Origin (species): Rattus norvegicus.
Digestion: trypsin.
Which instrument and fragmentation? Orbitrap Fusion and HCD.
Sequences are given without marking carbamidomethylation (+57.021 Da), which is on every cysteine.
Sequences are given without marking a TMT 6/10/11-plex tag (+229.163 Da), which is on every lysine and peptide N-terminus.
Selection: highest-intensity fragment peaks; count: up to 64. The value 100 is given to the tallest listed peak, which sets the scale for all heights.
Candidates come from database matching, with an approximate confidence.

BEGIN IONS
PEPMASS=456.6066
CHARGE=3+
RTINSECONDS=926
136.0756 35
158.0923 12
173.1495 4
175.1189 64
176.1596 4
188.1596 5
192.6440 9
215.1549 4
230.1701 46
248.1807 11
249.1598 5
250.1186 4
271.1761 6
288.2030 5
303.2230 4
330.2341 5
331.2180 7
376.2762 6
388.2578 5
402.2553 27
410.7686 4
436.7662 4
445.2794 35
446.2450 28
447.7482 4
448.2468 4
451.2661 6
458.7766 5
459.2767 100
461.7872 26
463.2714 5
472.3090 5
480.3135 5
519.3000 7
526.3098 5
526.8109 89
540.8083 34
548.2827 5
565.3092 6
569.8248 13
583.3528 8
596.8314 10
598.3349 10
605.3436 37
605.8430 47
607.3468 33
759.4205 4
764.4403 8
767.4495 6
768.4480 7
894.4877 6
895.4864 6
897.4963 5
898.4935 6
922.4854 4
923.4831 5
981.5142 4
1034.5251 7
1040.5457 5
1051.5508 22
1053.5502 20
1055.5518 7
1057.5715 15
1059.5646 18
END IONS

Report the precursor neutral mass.
The calculation (m/z − 1.00728) × 3 returns 1366.798 Da.

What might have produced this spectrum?
TDKNYIR (confident, 99%)

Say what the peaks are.
immonium Y (136.0756), y1-NH3 (158.0923), y1 (175.1189), whole tag (230.1701), y2-NH3 (271.1761), y2 (288.2030), a1 (303.2230), b1 (331.2180), b3^2 (402.2553), b2 (446.2450), y3 (451.2661), b4^2 (459.2767), y5^2 (461.7872), y6^2 (519.3000), b5^2 (540.8083), y4-NH3 (548.2827), y4 (565.3092)

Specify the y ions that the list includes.
y1, y2, y3, y4, y5 and y6.

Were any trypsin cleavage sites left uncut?
Yes, 1; the enzyme did not cut after K3.

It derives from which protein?
BAG family molecular chaperone regulator 5 (Bag5, Q5QJC9), residues 391 to 397.

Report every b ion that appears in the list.
b1, b2, b3, b4 and b5.